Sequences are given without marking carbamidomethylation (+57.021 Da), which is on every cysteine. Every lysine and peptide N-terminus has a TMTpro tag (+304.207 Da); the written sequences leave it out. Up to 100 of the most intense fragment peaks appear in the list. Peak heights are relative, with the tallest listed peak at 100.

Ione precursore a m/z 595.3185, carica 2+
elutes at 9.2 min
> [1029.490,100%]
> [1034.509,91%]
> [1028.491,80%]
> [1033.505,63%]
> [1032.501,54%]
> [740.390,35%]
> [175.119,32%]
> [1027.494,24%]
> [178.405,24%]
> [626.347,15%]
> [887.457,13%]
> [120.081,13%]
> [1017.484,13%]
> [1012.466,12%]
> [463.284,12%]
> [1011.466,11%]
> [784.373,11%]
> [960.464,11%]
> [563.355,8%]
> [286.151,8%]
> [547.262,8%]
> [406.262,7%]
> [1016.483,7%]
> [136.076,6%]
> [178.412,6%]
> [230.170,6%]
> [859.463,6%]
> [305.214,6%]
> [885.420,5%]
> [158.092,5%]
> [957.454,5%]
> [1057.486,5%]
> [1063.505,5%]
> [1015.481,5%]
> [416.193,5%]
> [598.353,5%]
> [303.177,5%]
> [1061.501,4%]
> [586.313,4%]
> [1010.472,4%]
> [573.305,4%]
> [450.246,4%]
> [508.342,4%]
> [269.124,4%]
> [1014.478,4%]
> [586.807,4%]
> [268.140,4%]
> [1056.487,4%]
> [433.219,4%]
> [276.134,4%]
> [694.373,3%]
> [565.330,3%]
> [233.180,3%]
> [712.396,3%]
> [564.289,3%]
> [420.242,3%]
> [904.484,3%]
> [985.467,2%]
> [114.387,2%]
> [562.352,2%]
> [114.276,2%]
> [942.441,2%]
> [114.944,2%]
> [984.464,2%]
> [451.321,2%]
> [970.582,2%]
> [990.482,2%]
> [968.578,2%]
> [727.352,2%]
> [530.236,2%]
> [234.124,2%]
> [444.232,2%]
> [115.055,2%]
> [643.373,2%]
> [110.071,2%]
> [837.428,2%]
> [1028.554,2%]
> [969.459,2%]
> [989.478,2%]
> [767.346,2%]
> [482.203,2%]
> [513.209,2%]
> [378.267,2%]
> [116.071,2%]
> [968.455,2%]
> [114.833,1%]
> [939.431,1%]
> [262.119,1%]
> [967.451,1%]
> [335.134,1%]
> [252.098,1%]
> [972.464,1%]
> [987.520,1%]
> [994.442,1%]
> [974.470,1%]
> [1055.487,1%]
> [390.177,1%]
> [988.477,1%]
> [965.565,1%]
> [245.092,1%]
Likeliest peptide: TGYNFQR
Chance of being right: 0.99
Other contenders: none found
Elemental formula: C47[13C]7H81N13[15N]2O15
Monoisotopic mass: 1188.6212 Da
Precursor error: +1.0 ppm
Intensity explained: 25%
Protein match: Pleiotropic regulator 1 (PLRG1, O43660)
Precursor neutral mass: 1188.622 Da
Order taken from the database: none
Ions assigned: 120.081 (imm(F)), 136.076 (imm(Y)), 158.092 (y1-NH3), 175.119 (y1), 286.151 (y2-NH3), 303.177 (y2), 305.214 (intact tag), 335.134 (internal-GYN), 378.267 (a1), 390.177 (internal-NFQ), 406.262 (b1), 433.219 (y3-NH3), 450.246 (y3), 463.284 (b2), 482.203 (internal-GYNF), 547.262 (y4-NH3), 564.289 (y4), 586.313 (parent-H2O 2+), 586.807 (parent-NH3 2+), 598.353 (a3), 626.347 (b3), 712.396 (a4), 727.352 (y5), 740.390 (b4), 767.346 (y6-NH3), 784.373 (y6), 859.463 (a5), 887.457 (b5)

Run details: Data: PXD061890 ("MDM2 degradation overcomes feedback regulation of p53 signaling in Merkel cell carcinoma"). Organism: Homo sapiens. Digest: trypsin. The instrument in this experiment was Orbitrap Fusion Lumos; ions were fragmented by HCD.